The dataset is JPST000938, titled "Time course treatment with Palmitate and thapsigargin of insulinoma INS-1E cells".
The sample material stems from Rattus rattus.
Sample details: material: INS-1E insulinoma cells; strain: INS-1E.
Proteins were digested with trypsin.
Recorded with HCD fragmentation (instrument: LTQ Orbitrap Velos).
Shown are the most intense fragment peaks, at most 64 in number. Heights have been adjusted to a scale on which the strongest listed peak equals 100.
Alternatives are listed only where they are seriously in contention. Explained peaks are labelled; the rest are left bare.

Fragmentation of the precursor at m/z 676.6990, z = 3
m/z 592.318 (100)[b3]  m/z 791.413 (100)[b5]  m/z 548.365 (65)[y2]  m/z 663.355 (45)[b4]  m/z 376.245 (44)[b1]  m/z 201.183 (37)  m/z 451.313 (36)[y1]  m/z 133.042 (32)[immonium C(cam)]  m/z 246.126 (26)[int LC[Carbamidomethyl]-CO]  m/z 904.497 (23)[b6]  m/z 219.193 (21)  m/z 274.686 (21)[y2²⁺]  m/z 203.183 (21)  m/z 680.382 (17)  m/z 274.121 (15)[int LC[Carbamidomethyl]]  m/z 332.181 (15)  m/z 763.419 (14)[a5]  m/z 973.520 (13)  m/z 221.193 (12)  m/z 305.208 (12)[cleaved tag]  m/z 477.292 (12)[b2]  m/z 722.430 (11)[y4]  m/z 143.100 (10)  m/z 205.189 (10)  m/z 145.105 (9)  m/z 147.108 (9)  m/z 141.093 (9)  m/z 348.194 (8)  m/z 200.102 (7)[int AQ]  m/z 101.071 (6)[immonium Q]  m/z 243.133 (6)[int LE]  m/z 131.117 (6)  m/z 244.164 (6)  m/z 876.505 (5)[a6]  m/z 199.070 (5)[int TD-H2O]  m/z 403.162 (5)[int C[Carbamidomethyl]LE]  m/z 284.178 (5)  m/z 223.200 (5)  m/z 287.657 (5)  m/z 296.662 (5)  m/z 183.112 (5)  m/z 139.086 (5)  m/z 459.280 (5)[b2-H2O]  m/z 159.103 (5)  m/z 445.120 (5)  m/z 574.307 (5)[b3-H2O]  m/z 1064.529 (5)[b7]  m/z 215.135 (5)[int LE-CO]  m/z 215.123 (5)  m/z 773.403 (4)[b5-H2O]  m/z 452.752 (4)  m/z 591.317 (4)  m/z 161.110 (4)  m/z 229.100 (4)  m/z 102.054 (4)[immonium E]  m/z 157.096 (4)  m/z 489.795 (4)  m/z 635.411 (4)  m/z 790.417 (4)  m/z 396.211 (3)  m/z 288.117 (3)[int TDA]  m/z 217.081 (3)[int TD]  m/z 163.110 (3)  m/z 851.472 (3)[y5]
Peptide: [iTRAQ8plex]-ATDAQLC[Carbamidomethyl]LESSPK[iTRAQ8plex]
Reliability: 0.99
Other contenders: none found
Chemical formula: C72[13C]14H146N22[15N]2O29S; Calculated monoisotopic mass: 2027.0819 Da; Precursor error: -3.3 ppm; Matched intensity: 69%; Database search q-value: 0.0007